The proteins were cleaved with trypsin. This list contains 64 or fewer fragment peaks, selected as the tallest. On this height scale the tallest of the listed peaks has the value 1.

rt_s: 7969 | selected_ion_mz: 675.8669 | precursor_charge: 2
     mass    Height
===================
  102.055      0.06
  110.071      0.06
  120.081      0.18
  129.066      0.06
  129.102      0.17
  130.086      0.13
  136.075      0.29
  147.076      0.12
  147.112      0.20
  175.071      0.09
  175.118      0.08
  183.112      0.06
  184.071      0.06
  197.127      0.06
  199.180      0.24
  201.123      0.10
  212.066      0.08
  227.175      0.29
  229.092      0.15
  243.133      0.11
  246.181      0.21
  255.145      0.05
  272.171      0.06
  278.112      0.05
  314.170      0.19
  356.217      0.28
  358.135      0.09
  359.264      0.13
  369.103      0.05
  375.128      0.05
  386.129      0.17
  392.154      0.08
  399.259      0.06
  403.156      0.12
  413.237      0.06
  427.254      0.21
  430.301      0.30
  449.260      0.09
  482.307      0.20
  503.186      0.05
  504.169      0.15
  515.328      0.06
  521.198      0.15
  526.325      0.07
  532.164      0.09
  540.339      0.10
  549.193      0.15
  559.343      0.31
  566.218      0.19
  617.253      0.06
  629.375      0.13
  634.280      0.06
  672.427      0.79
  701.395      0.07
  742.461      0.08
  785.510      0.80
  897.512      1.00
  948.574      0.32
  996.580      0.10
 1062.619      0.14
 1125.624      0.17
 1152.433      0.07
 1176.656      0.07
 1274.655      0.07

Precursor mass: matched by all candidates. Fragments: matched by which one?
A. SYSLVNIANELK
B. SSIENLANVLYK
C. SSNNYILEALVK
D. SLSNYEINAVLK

(C)

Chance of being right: 0.99
Assignments: {"imm. E": 102.06, "y1-H2O": 129.10, "y1-NH3": 130.09, "imm. Y": 136.08, "a2": 147.08, "y1": 147.11, "b2": 175.07, "int(NN)": 229.09, "int(LE)": 243.13, "y2": 246.18, "int(NY)": 278.11, "int(LEA)": 314.17, "y3": 359.26, "b4-NH3": 386.13, "int(NNY)": 392.15, "b4": 403.16, "int(EALV)": 413.24, "int(ILEA)": 427.25, "y4": 430.30, "b5-NH3": 549.19, "y5": 559.34, "b5": 566.22, "y6": 672.43, "y7": 785.51, "y8": 948.57, "y9": 1062.62, "y10": 1176.66}
Likely also present: ILEVPVGEGLLGR, 2+, precursor 676.40. Ions: y1 175.12, b2 227.18, b3 356.22, y5 515.33, y7 701.40, y9 897.51, y10 996.58, y11 1125.62